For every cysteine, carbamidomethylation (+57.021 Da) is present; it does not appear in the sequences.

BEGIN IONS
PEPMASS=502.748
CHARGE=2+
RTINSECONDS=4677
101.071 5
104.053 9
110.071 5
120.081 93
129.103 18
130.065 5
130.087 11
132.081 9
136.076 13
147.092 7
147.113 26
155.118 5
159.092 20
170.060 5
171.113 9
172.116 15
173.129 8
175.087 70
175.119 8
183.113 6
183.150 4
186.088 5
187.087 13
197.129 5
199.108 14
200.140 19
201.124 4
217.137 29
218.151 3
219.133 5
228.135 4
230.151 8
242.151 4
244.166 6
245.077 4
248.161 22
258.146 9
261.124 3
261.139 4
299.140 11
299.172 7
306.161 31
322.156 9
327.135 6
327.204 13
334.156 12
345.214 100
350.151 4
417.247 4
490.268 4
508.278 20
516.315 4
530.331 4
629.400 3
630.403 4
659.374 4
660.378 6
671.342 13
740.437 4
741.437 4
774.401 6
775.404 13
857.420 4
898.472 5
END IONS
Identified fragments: immonium F (120.081), y1-18 (129.103), y1-17 (130.087), immonium Y (136.076), y1 (147.113), immonium W (159.092), internal PT-28 (171.113), internal PT (199.108), y2-18 (230.151), y2 (248.161), internal YP (261.124), internal YY-28 (299.140), a2 (306.161), internal WY-28 (322.156), internal YY (327.135), y3-18 (327.204), b2 (334.156), y3 (345.214), internal WY (350.151), y4-18 (490.268), y4 (508.278), y5 (671.342), y6 (857.420)
Peptide candidates:
- FWYYPTK (0.99)
Modifications: none
Molecular formula: C53H65N9O11
Intensity explained: 58%
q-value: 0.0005
Taxon: Fusobacterium nucleatum
Measured neutral mass: 1003.481 Da

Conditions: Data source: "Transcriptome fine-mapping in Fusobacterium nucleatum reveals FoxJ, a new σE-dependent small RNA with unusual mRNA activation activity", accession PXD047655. Sampled organism(s): Fusobacterium nucleatum subsp. nucleatum ATCC 23726. Sample details: strain: ATCC 23726; material: cells; genome: NZ_CP028109.1. Enzyme used for proteolysis: trypsin. Fragmentation: HCD; instrument: Orbitrap Fusion.